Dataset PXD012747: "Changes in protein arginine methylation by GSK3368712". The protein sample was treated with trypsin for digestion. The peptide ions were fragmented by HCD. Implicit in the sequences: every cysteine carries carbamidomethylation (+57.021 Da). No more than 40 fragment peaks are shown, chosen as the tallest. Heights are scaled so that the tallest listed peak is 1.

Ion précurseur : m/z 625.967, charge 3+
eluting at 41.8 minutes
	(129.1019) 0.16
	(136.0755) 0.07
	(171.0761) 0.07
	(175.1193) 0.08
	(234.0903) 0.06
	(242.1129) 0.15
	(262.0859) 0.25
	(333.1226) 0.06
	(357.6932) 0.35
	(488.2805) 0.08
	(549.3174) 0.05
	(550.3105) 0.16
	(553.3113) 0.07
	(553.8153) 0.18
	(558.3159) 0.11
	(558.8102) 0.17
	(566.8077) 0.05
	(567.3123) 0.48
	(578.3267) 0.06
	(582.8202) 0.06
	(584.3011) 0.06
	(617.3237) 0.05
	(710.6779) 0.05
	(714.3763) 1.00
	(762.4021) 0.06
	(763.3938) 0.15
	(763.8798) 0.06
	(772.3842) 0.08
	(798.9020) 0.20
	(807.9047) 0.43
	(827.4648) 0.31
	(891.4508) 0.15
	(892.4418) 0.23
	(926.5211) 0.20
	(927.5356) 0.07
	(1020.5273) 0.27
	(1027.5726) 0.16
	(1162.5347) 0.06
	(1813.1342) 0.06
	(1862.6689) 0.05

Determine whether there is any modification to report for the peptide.
Yes, this peptide has deamidation on N6.

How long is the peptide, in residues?
Its length is 16 residues.

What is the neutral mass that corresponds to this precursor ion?
Subtract 1.00728 from the m/z and multiply the result by 3: 1874.879 Da.

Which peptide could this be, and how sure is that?
TCAYTN[Deamidated]HTVLPEALER
Assignment confidence: probable

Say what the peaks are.
136.0755 is imm(Y), 175.1193 is y1, 234.0903 is a2, 262.0859 is b2, 333.1226 is b3, 357.6932 is y6++, 488.2805 is y4, 582.8202 is y10++, 617.3237 is y5, 714.3763 is y6, 763.3938 is y13-H2O++, 763.8798 is y13-NH3++, 772.3842 is y13++, 798.9020 is y14-H2O++, 807.9047 is y14++, 827.4648 is y7, 926.5211 is y8, 1027.5726 is y9, 1162.5347 is b10

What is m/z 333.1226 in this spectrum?
The signal at m/z 333.1226 corresponds to b3, namely the first 3 residues (TCA), charge 1+.

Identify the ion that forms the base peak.
The peak at m/z 714.3763 is assigned to y6, which represents the last 6 residues (PEALER), charge 1+.

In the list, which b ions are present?
b2, b3 and b10.